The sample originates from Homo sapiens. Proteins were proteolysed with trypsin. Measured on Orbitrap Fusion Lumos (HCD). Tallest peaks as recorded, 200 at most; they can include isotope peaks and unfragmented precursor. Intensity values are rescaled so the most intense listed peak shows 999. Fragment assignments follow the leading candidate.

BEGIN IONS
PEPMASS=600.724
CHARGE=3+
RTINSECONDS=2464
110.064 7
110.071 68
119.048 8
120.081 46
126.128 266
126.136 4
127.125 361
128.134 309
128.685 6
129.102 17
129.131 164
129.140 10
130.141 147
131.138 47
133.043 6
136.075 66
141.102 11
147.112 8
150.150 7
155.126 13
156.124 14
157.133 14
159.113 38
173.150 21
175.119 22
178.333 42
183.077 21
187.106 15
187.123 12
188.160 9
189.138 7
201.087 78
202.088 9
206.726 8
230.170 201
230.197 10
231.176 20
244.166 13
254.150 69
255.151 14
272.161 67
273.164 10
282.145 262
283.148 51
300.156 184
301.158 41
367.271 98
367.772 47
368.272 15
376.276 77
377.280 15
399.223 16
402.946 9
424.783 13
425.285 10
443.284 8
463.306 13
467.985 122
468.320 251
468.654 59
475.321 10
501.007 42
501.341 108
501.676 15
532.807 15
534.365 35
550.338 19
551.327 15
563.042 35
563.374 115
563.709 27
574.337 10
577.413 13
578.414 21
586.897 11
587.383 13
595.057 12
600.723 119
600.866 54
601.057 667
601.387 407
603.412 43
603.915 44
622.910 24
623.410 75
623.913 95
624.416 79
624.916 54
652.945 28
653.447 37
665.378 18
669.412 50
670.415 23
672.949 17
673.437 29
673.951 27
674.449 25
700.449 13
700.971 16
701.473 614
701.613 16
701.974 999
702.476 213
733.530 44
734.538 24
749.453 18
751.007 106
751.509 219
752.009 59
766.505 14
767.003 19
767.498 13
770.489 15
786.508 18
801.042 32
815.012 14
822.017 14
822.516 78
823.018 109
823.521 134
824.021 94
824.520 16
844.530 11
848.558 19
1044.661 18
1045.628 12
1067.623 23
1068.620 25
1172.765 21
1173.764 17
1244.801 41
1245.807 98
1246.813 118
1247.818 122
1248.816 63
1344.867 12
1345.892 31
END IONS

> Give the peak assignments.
{"126.128": "tag reporter", "126.136": "tag reporter", "127.125": "tag reporter", "128.134": "tag reporter", "129.131": "tag reporter", "129.140": "tag reporter", "130.141": "tag reporter", "131.138": "tag reporter", "183.077": "b2-H2O", "201.087": "b2", "230.170": "intact tag", "231.176": "intact tag isotope", "272.161": "a3", "273.164": "a3 isotope", "282.145": "b3-H2O", "283.148": "b3-H2O isotope", "300.156": "b3", "301.158": "b3 isotope", "367.271": "y2²⁺", "367.772": "y2²⁺ isotope", "368.272": "y2²⁺ 2nd isotope", "376.276": "y1", "377.280": "y1 isotope", "399.223": "b4", "424.783": "y3²⁺", "425.285": "y3²⁺ isotope", "501.007": "y7³⁺", "563.042": "y9³⁺", "600.723": "p³⁺", "603.412": "y4²⁺", "603.915": "y4²⁺ isotope", "652.945": "y5²⁺", "653.447": "y5²⁺ isotope", "669.412": "int PVK[+229.1629]D", "670.415": "int PVK[+229.1629]D isotope", "701.473": "y6²⁺", "701.974": "y6²⁺ isotope", "702.476": "y6²⁺ 2nd isotope", "733.530": "y2", "734.538": "y2 isotope", "751.007": "y7²⁺", "848.558": "y3", "1067.623": "b8", "1068.620": "b8 isotope"}

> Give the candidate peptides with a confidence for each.
[+42.0106]-ASVVPVK[+229.1629]DK[+229.1629]K[+229.1629]
Conf.: firm, 99%